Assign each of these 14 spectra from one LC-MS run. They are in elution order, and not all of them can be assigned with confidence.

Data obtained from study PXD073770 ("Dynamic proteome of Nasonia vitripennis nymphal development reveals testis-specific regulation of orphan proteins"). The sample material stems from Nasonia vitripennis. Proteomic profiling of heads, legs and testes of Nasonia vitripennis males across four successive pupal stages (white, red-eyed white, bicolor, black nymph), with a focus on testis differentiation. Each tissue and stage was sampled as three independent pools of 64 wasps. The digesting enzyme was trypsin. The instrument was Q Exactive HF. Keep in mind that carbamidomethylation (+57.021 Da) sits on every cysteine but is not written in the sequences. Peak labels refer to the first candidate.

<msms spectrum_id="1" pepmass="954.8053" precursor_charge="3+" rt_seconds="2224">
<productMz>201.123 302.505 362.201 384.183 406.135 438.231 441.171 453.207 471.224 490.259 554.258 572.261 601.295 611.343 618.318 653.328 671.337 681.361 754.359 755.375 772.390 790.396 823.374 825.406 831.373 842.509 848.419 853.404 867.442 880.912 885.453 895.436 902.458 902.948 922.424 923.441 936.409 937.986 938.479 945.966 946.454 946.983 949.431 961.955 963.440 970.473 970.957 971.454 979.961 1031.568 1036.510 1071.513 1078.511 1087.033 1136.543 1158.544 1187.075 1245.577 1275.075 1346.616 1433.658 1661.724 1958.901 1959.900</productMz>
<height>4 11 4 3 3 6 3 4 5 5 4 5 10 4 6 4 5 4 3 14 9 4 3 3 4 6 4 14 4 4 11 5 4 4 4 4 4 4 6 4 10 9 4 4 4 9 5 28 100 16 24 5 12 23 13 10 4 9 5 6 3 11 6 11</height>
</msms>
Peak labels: {"y3 +SQK": 362.201, "y4 +Q": 490.259, "y5 +Q": 618.318, "y6 +H": 755.375, "y8 +SQ": 970.473, "y9 +T": 1071.513, "y10 +S": 1158.544, "y11 +S": 1245.577, "y12 +T": 1346.616, "y13 +S": 1433.658, "y15 +NN": 1661.724, "y15++": 831.373, "y16++ +V": 880.912, "y18 +PT": 1958.901, "y18++": 979.961, "y19++ +L": 1036.510, "y20++ +T": 1087.033, "y21++ +V": 1136.543, "y22++ +T": 1187.075, "b2 +LS": 201.123, "b9": 790.396, "y5-NH3": 601.295, "y17-H2O++": 922.424, "y18-H2O++": 970.957, "y18-NH3++": 971.454, "y20-NH3++": 1078.511, "b5-H2O": 384.183, "b6-H2O": 471.224, "b7-H2O": 572.261, "b8-H2O": 671.337, "b9-H2O": 772.390, "b10-H2O": 885.453, "y18 13C": 1959.900}
Ranking:
- LSGGSSTVTLPTVNNSTSSTSQHQQSQK via the M+1 peak: very high, 99%
Modifications: none
Calculated monoisotopic mass: 2860.3799 Da
Intensity explained: 69%
Observed mass: 2861.394 Da (M+1 peak)

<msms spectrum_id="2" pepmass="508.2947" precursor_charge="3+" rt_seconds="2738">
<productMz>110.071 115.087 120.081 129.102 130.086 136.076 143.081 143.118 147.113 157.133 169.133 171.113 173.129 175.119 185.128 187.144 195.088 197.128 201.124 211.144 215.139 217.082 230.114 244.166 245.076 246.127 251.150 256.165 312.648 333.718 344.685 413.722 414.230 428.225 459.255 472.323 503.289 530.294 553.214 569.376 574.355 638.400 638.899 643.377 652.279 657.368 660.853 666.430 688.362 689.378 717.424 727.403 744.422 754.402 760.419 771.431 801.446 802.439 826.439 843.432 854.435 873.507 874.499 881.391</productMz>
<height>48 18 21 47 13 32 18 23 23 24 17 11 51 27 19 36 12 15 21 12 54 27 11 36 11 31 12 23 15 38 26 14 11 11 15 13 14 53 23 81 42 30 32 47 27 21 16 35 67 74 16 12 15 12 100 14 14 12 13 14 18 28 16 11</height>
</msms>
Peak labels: {"y1 +R": 175.119, "y4 +LLA": 472.323, "y5 +P": 569.376, "y6 +P": 666.430, "y6++": 333.718, "y10++": 574.355, "y11++ +K": 638.400, "b2 +DE": 245.076, "b7": 854.435, "a2": 217.082, "a7": 826.439, "y11++ 13C": 638.899}
Ranking:
- DEKDRPLPPLLAR via the M+3 peak: very high, 99%
Modifications: none
Calculated monoisotopic mass: 1518.8518 Da
Intensity explained: 22%
Observed mass: 1521.862 Da (M+3 peak)

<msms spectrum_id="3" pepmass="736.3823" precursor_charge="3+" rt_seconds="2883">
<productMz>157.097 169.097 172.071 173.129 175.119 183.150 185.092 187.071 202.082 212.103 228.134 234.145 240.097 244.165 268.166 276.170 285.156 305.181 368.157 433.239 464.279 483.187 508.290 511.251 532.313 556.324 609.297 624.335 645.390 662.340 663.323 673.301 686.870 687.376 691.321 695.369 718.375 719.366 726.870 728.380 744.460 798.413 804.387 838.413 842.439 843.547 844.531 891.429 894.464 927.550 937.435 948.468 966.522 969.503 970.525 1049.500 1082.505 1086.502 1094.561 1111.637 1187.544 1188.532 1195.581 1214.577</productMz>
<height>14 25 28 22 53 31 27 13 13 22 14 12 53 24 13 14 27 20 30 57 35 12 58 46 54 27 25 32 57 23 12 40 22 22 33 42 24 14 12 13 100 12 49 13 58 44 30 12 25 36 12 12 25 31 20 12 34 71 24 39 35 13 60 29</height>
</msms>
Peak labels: {"y2 +SK": 234.145, "y3 +A": 305.181, "y5 +GA": 433.239, "y6 +V": 532.313, "y7 +L": 645.390, "y8 +V": 744.460, "b6": 691.321, "b7 +I": 804.387, "b8 +S": 891.429, "b10 +GT": 1049.500, "b6-H2O": 673.301, "int(VGA)": 228.134}
Ranking:
- KM[Oxidation]QDATISGTGEQVVLVGAASK via the M+1 peak: moderate, 65%
- KM[Oxidation]QDATISGTGEQ[Deamidated]VVLVGAASK: very low, 25%
A deamidated peptide is hard to tell from a heavier isotope of the unmodified one.
Observed mass: 2206.125 Da (M+1 peak)

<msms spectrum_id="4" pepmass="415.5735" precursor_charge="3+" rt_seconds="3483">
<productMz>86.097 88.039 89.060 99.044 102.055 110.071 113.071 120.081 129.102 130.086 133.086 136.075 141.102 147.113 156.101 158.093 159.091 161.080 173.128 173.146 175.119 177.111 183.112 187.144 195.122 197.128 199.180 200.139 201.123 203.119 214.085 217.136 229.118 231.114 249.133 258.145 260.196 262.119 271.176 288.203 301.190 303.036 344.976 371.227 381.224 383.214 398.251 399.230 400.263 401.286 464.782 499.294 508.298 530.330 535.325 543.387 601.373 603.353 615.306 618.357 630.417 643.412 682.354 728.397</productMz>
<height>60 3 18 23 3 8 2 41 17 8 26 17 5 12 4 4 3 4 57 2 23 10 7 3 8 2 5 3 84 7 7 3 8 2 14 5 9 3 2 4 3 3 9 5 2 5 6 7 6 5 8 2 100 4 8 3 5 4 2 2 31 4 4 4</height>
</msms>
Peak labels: {"y1 +R": 175.119, "y2 +L": 288.203, "y3 +I": 401.286, "y4 +E": 530.330, "y5 +I": 643.412, "y6++ +R": 400.263, "y7++ +E": 464.782, "y8++ +S": 508.298, "b2 +DL": 229.118, "y1-NH3": 158.093, "y2-NH3": 271.176, "y8-H2O++": 499.294, "a1": 88.039, "a2": 201.123, "Imm-L/I": 86.097, "Imm-E": 102.055}
Ranking:
- DLSERIEILR via the M+1 peak: very high, 99%
Modifications: none
Calculated monoisotopic mass: 1242.6932 Da
Intensity explained: 42%
Observed mass: 1243.699 Da (M+1 peak)

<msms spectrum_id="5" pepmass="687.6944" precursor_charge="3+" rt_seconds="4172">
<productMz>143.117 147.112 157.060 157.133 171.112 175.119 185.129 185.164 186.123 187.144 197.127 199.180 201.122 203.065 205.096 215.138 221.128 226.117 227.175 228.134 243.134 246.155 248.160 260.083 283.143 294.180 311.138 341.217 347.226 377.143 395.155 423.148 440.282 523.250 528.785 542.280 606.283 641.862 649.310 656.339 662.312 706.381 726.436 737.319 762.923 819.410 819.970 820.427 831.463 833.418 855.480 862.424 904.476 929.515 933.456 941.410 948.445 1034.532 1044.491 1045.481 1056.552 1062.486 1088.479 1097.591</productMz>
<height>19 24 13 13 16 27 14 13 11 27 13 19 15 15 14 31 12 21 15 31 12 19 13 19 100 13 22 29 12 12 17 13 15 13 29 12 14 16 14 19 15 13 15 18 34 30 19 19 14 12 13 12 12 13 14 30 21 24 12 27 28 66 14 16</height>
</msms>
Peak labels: {"y1 +K": 147.112, "y5": 726.436, "y6 +E": 855.480, "y8 +EL": 1097.591, "y10++ +GK": 641.862, "y11++ +E": 706.381, "y12++ +L": 762.923, "y15++ +GYI": 929.515, "b2 +SD": 203.065, "b3 +G": 260.083, "b4 +Y": 423.148, "b6 +IL": 649.310, "a4": 395.155}
Ranking:
- SDGYILEGKELEFYLRK via the M+1 peak: very high, 99%
Modifications: none
Calculated monoisotopic mass: 2059.0626 Da
Intensity explained: 18%
Protein: 40S ribosomal protein S8 (100117715, A0A7M7G4N5)
Observed mass: 2060.061 Da (M+1 peak)

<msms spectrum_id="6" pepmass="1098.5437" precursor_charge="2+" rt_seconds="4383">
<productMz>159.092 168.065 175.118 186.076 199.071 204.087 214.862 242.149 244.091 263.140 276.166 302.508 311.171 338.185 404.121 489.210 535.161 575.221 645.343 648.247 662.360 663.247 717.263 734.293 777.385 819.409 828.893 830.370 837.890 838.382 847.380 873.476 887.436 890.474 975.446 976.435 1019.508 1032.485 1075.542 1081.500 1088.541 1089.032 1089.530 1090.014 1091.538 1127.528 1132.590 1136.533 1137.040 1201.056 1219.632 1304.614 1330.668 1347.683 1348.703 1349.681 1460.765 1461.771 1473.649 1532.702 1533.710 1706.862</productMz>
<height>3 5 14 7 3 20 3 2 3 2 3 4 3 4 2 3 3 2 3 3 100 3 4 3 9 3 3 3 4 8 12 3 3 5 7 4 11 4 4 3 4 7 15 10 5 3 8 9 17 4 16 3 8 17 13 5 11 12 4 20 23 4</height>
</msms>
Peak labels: {"y1 +R": 175.118, "y2 +Y": 338.185, "y5 +PNL": 662.360, "y6 +D": 777.385, "y7 +L": 890.474, "y8 +E": 1019.508, "y9 +L": 1132.590, "y10 +S": 1219.632, "y11 +Q": 1347.683, "y12 +I": 1460.765, "b4": 489.210, "b6 +NM": 734.293, "b7 +I": 847.380, "b8 +Q": 975.446, "b11 +SLE": 1304.614, "b13 +LD": 1532.702, "y5-NH3": 645.343, "y11-NH3": 1330.668, "b6-NH3": 717.263, "parent-H2O++": 1088.541, "parent-NH3++": 1089.032, "int(IQ)": 242.149, "int(EN)": 244.091, "int(CEN)": 404.121, "int(CENM)": 535.161, "parent-NH3++ 13C": 1089.530, "y12 13C": 1461.771, "b13 13C": 1533.710}
Ranking:
- KACENMIQSLELDPNLYR via the M+2 peak: very high, 99%
Modifications: only the fixed ones
Calculated monoisotopic mass: 2193.0558 Da
Intensity explained: 65%
Observed mass: 2195.073 Da (M+2 peak)

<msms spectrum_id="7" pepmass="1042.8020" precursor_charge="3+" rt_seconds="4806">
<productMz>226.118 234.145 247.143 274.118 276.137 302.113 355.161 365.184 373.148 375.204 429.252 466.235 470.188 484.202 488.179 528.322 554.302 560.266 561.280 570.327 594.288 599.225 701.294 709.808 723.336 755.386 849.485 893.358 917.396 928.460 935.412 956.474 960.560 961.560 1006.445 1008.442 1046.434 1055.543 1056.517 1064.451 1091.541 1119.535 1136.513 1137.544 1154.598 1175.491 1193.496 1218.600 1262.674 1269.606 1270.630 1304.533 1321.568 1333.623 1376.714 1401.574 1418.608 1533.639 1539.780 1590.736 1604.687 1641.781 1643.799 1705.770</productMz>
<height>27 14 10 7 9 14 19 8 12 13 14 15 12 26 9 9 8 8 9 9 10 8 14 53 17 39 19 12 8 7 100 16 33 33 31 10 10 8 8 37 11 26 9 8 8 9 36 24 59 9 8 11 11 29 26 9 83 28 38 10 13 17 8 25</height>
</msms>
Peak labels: {"y2 +SK": 234.145, "y3 +M": 365.184, "y4 +T": 466.235, "y5 +Q": 594.288, "y6 +E": 723.336, "y8 +PD": 935.412, "y9 +E": 1064.451, "y10 +E": 1193.496, "y11 +Q": 1321.568, "y12 +P": 1418.608, "y12++": 709.808, "y13 +D": 1533.639, "y14 +A": 1604.687, "b2 +M[Oxidation]K": 276.137, "b3 +V": 375.204, "b4 +W": 561.280, "b7 +GCD": 893.358, "b8 +I": 1006.445, "b9 +I": 1119.535, "b9++": 560.266, "b10 +V": 1218.600, "b11 +D": 1333.623, "b13 +WA": 1590.736, "b14 +D": 1705.770, "y8-H2O": 917.396, "y9-H2O": 1046.434, "y10-H2O": 1175.491, "y11-NH3": 1304.533, "y12-NH3": 1401.574, "y12-NH3++": 701.294, "b10-CH4SO": 1154.598, "a9": 1091.541, "int(PQ)": 226.118, "int(DW-CO)": 274.118, "int(DW)": 302.113, "int(PQE)": 355.161, "int(DWA)": 373.148, "int(DPQE)": 470.188, "int(PQEE)": 484.202, "int(DWAD)": 488.179}
Ranking:
- M[Oxidation]KVWGCDIIVDWADPQEEPDEQTMSK via the M+3 peak: very high, 99%
Modifications: oxidation on M1
Calculated monoisotopic mass: 3122.3671 Da
Intensity explained: 67%
Observed mass: 3125.384 Da (M+3 peak)

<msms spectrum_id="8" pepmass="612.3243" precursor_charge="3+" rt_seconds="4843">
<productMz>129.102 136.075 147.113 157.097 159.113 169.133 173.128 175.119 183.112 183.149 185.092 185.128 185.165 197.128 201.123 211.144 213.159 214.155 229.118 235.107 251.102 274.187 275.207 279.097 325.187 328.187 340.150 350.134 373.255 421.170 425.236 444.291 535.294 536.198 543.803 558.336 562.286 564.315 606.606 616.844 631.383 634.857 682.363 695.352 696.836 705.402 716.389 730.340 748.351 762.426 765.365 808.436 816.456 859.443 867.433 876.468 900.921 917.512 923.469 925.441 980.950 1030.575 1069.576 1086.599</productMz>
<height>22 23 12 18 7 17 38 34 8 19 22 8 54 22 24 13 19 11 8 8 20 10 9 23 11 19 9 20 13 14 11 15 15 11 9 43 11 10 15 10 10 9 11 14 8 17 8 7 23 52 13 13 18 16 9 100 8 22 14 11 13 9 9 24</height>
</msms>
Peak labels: {"y1 +R": 175.119, "y2 +V": 274.187, "y3 +V": 373.255, "y4 +A": 444.291, "y5 +N": 558.336, "y6 +F": 705.402, "y7 +G": 762.426, "y8 +N": 876.468, "y10 +PL": 1086.599, "y10++": 543.803, "b2 +IV": 213.159, "b3 +D": 328.187, "b5 +YA": 562.286, "b7 +AD": 748.351, "y8-NH3": 859.443, "y10-NH3": 1069.576, "y10-NH3++": 535.294, "b7-H2O": 730.340, "a2": 185.165, "int(PL-CO)": 183.149, "int(PL)": 211.144, "int(YA)": 235.107, "int(DY-CO)": 251.102, "int(DY)": 279.097, "int(PLN)": 325.187, "int(DYA)": 350.134, "int(DYAA)": 421.170, "Imm-Y": 136.075}
Ranking:
- IVDYAADPLNGFNAVVR via the M+1 peak: very high, 99%
Modifications: none
Calculated monoisotopic mass: 1832.9421 Da
Intensity explained: 57%
Protein: Uncharacterized protein (100122638, A0A7M7QGX3)
Observed mass: 1833.951 Da (M+1 peak)

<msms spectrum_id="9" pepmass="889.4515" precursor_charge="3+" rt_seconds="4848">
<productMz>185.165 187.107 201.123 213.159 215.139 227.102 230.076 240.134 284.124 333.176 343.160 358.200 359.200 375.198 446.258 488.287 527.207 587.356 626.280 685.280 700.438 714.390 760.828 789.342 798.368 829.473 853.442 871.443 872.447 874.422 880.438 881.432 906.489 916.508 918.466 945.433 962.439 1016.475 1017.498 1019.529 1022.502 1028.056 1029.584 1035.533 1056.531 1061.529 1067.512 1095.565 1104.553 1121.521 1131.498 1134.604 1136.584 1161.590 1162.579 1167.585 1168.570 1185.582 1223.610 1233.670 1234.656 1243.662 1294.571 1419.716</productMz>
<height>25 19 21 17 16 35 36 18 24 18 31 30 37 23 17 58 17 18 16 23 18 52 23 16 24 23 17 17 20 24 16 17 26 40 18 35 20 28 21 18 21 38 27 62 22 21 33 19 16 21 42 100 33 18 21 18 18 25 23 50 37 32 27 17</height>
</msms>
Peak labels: {"y3 +NNK": 375.198, "y4 +L": 488.287, "y5 +V": 587.356, "y6 +L": 700.438, "y7 +E": 829.473, "y8 +S": 916.508, "y9 +L": 1029.584, "y19++": 1104.553, "y20++ +N": 1161.590, "b2 +ND": 230.076, "b3 +L": 343.160, "y19-H2O++": 1095.565, "b5-NH3": 527.207, "b20-H2O++": 1136.584}
Ranking:
- NDLNSWTSNQKEAFLSELVLNNK via the M+2 peak: high, 90%
Modifications: none
Calculated monoisotopic mass: 2663.3191 Da
Intensity explained: 22%
Protein: Leukotriene A(4) hydrolase (A0A7M7G9D0)
Observed mass: 2665.333 Da (M+2 peak)

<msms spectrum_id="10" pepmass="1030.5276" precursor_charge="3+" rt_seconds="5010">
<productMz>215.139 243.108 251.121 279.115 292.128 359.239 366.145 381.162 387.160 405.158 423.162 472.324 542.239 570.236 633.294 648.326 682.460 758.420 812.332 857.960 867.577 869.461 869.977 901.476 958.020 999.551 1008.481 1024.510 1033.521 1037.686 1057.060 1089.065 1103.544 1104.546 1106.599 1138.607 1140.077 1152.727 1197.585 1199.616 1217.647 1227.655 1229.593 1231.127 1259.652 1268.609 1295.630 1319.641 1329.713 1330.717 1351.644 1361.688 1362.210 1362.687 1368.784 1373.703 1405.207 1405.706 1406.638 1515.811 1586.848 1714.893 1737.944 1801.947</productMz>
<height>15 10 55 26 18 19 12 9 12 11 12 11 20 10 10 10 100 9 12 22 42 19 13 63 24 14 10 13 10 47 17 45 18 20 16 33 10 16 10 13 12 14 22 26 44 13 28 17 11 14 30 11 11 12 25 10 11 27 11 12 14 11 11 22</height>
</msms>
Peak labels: {"y3 +ALR": 359.239, "y4 +I": 472.324, "y6 +PI": 682.460, "y8 +GK": 867.577, "y10 +GL": 1037.686, "y13 +SED": 1368.784, "y14 +M[Oxidation]": 1515.811, "y14++": 758.420, "y15 +A": 1586.848, "y17 +GA": 1714.893, "y17++": 857.960, "y18 +S": 1801.947, "y18++": 901.476, "y19++ +I": 958.020, "y21++ +DF": 1089.065, "y22++ +V": 1138.607, "y24++ +GQ": 1231.127, "y25++ +G": 1259.652, "y27++ +GF": 1361.688, "y28++ +S": 1405.207, "b2 +MF": 279.115, "b3 +S": 366.145, "b4 +G": 423.162, "b5 +F": 570.236, "b8 +GGQ": 812.332, "y18-CH4SO": 1737.944, "y21-CH4SO++": 1057.060, "y22-CH4SO++": 1106.599, "y25-CH4SO++": 1227.655, "b4-H2O": 405.158, "a2": 251.121, "a5": 542.239, "int(GGQ)": 243.108, "int(FSG)": 292.128, "y28++ 13C": 1405.706}
Ranking:
- MFSGFGGQVDFISGAAM[Oxidation]SEDGLGKPIIALR via the M+2 peak: high, 90%
Modifications: oxidation on M17
Calculated monoisotopic mass: 3086.5205 Da
Intensity explained: 68%
Protein: Acetyl-CoA hydrolase (A0A7M7QU47)
Observed mass: 3088.561 Da (M+2 peak)

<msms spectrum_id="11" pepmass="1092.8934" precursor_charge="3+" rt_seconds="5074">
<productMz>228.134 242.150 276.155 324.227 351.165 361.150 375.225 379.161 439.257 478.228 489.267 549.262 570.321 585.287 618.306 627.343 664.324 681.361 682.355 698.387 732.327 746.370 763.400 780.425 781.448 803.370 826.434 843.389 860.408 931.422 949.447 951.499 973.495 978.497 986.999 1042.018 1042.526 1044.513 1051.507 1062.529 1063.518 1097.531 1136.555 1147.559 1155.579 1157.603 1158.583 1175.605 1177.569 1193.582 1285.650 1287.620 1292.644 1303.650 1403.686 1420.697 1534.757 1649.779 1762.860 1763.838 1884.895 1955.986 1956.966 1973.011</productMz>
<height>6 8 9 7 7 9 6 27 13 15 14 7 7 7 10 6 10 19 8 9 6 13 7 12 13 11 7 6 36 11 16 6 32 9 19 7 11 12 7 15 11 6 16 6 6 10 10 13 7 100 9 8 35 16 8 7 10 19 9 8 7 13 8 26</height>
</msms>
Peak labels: {"y2 +EK": 276.155, "y3 +V": 375.225, "y4 +N": 489.267, "y5 +E": 618.306, "y6 +Q": 746.370, "y7 +N": 860.408, "y8 +L": 973.495, "y9 +Y": 1136.555, "y10 +G": 1193.582, "y11 +V": 1292.644, "y12 +Q": 1420.697, "y13 +N": 1534.757, "y14 +D": 1649.779, "y15 +L": 1762.860, "y17 +PL": 1973.011, "y17++": 986.999, "b3 +NTY": 379.161, "b4 +V": 478.228, "b5 +A": 549.262, "b11": 949.447, "b12 +L": 1062.529, "b13 +L": 1175.605, "b14 +Q": 1303.650, "y7-NH3": 843.389, "y12-NH3": 1403.686, "y17-NH3": 1955.986, "y17-NH3++": 978.497, "y18-H2O++": 1042.018, "y18-NH3++": 1042.526, "b3-H2O": 361.150, "b8-H2O": 732.327, "b9-H2O": 803.370, "b11-H2O": 931.422, "b12-H2O": 1044.513, "b13-H2O": 1157.603, "b13-NH3": 1158.583, "b14-H2O": 1285.650, "a3": 351.165, "int(QV)": 228.134, "int(LQ)": 242.150, "int(PLL)": 324.227, "int(PLLD)": 439.257, "int(PLLDNQ)": 681.361}
Ranking:
- NTYVAGGSAGALLQPLLDNQVGYLNQENVEK via the M+1 peak: very high, 99%
Modifications: none
Calculated monoisotopic mass: 3274.6470 Da
Intensity explained: 80%
Protein: Proteasome subunit beta type-1 (100121041, A0A7M7GFD8)
Observed mass: 3275.658 Da (M+1 peak)

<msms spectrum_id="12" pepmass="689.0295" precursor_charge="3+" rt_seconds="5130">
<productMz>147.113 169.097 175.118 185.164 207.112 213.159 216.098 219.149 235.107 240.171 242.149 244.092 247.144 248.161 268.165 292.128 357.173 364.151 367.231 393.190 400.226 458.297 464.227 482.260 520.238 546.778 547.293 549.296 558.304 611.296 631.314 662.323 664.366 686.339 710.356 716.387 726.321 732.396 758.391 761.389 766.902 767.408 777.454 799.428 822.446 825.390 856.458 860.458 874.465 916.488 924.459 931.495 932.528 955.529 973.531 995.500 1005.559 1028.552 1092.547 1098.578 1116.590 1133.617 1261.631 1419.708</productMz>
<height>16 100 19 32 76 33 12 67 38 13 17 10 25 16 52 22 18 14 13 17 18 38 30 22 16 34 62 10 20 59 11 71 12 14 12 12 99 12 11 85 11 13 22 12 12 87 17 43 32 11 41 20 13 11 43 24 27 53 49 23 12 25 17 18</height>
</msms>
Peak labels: {"y1 +R": 175.118, "y3 +AM[Oxidation]": 393.190, "y4 +A": 464.227, "y5 +F": 611.296, "y6 +D": 726.321, "y7 +V": 825.390, "y8 +V": 924.459, "y9 +A": 995.500, "y10 +P": 1092.547, "y10++": 546.778, "b2 +VI": 213.159, "b8": 874.465, "b9 +V": 973.531, "y4-CH4SO": 400.226, "y5-CH4SO": 547.293, "y6-CH4SO": 662.323, "y7-CH4SO": 761.389, "y8-CH4SO": 860.458, "y9-CH4SO": 931.495, "y10-CH4SO": 1028.552, "b7-H2O": 799.428, "b8-H2O": 856.458, "b9-H2O": 955.529, "a2": 185.164, "int(VPA)": 268.165, "int(LQD)": 357.173, "int(DFT)": 364.151, "int(VPAV)": 367.231, "int(PAVVD)": 482.260}
Ranking:
- VILQDFTGVPAVVDFAAM[Oxidation]R: high, 90%
Modifications: oxidation on M18
Calculated monoisotopic mass: 2064.0714 Da
Intensity explained: 59%
Observed mass: 2064.067 Da

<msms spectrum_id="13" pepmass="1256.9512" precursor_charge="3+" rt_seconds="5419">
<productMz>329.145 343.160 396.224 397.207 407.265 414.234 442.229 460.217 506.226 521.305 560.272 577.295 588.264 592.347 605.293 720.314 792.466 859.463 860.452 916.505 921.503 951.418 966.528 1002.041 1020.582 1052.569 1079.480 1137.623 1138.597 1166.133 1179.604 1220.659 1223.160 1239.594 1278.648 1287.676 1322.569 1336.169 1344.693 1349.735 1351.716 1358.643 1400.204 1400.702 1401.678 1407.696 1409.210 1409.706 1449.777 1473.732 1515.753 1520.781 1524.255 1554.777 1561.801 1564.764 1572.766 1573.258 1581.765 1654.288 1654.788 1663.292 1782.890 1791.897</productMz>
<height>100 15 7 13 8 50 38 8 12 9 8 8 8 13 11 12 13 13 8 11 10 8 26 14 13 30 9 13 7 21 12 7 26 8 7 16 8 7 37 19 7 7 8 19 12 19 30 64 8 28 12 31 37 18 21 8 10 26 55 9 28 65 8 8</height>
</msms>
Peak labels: {"y3 +FLK": 407.265, "y4 +N": 521.305, "y5 +A": 592.347, "y7 +SI": 792.466, "y8 +E": 921.503, "y9 +V": 1020.582, "y12 +ESI": 1349.735, "y14 +PD": 1561.801, "y15++ +R": 859.463, "y17++ +TL": 966.528, "y18++ +A": 1002.041, "y19++ +T": 1052.569, "y21++ +GI": 1137.623, "y22++ +G": 1166.133, "y23++ +N": 1223.160, "y24++ +E": 1287.676, "y25++ +N": 1344.693, "y26++ +E": 1409.210, "y27++ +E": 1473.732, "y28++ +T": 1524.255, "y29++ +D": 1581.765, "y30++ +Y": 1663.292, "b3 +VDN": 329.145, "b4 +I": 442.229, "b5 +Y": 605.293, "b6 +D": 720.314, "y24-H2O++": 1278.648, "y25-NH3++": 1336.169, "y26-H2O++": 1400.204, "y26-NH3++": 1400.702, "y28-NH3++": 1515.753, "y29-H2O++": 1572.766, "y29-NH3++": 1573.258, "y30-H2O++": 1654.288, "y30-NH3++": 1654.788, "b5-NH3": 588.264, "a4": 414.234, "a5": 577.295, "int(DNI)": 343.160, "int(DNIY)": 506.226, "y26++ 13C": 1409.706}
Ranking:
- VDNIYDTEENENGGITATLRPDESIVESIANFLK via the M+2 peak: very high, 99%
Modifications: none
Calculated monoisotopic mass: 3765.8221 Da
Intensity explained: 80%
Protein: G domain-containing protein (107980959, A0A7M7J2Y3)
Observed mass: 3767.832 Da (M+2 peak)

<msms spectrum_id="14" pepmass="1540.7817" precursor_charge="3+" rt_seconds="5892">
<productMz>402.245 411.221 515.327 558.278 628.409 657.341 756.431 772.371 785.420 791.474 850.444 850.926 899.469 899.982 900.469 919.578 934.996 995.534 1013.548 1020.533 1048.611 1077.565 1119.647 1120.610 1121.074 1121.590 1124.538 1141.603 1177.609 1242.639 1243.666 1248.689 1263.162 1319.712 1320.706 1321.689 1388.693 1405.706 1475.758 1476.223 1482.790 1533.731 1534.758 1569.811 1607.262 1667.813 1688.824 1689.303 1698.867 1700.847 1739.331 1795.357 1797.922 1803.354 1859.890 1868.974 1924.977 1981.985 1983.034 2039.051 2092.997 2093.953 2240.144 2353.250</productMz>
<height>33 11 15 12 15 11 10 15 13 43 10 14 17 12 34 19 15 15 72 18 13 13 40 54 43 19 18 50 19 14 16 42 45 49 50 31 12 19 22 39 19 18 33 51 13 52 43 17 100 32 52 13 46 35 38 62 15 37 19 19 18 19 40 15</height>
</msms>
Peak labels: {"y3 +QVR": 402.245, "y4 +I": 515.327, "y5 +L": 628.409, "y6 +Y": 791.474, "y7 +K": 919.578, "y8 +E": 1048.611, "y9 +A": 1119.647, "y10 +E": 1248.689, "y11 +A": 1319.712, "y12 +Y": 1482.790, "y13 +S": 1569.811, "y13++": 785.420, "y14 +E": 1698.867, "y15 +V": 1797.922, "y15++": 899.469, "y16 +A": 1868.974, "y16++": 934.996, "y18 +GL": 2039.051, "y19++ +N[Deamidated]": 1077.565, "y20++ +S": 1121.074, "y21++ +I": 1177.609, "y26++": 1476.223, "y27++ +D": 1533.731, "y28++ +F": 1607.262, "y29++ +Y": 1688.824, "y30++ +T": 1739.331, "y31++ +Q": 1803.354, "y32++ +L": 1859.890, "b5": 558.278, "b6 +V": 657.341, "b7 +D": 772.371, "b8 +K": 900.469, "b9 +L": 1013.548, "b10 +Q": 1141.603, "b11 +T": 1242.639, "b12 +Y": 1405.706, "b14 +FD": 1667.813, "b17 +YFD": 2092.997, "b4-H2O": 411.221, "b9-H2O": 995.534, "b12-NH3": 1388.693, "b13-H2O": 1534.758, "b19-NH3++": 1124.538, "y11 13C": 1320.706}
Ranking:
- IESVEVDKLQTYFDYFDATISN[Deamidated]GLAVESYAEAEKYLIQVR via the M+2 peak: high, 90%
Modifications: deamidation on N22
Calculated monoisotopic mass: 4617.2690 Da
Intensity explained: 75%
Protein: Uncharacterized protein (100118565, A0A7M6UW47)
Observed mass: 4619.323 Da (M+2 peak)